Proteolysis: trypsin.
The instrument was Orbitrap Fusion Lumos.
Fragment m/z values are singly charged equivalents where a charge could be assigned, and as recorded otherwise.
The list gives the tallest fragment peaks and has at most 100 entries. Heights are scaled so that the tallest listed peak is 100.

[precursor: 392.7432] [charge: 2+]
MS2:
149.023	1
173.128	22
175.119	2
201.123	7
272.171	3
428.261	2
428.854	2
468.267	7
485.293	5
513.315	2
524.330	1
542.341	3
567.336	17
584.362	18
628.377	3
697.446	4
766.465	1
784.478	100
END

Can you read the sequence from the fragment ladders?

The precursor m/z of 392.7432 at charge 2+ translates to a neutral mass of 783.472 Da.

From a start of water plus a proton (19.018), the y ions read from the C-terminal end:
y1 175.119: +156.101 = R
y2 272.171: +97.052 = P
y4 485.293: +213.122 = a gap that could be G + R, or N + V
y5 584.362: +99.069 = V
y6 697.446: +113.084 = L/I
Delta (MH+ - last y): 87.03 = S

b ladder from the N-terminus, baseline proton = 1.007:
b2 201.123: +200.116 = a gap that could be L/I + S, or T + V
b 513.315: +312.192 = possibly R + R
Difference between MH+ less water and the last b ion: 253.15 = a gap that could be P + R

What the steps support is SLV[213.122 Da]PR; they leave the rest open. L stands for leucine or isoleucine, which have the same mass.

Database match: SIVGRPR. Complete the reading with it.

The gap of 213.122 is GR, calculated 213.123.
The peptide's calculated mass is 783.472 Da.

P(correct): 99%
Annotated peaks:
| m/z | ion |
|---|---|
| 173.13 | a2 |
| 175.12 | y1 |
| 201.12 | b2 |
| 272.17 | y2 |
| 468.27 | y4-NH3 |
| 485.29 | y4 |
| 513.32 | b5 |
| 567.34 | y5-NH3 |
| 584.36 | y5 |
| 697.45 | y6 |
| 784.48 | p |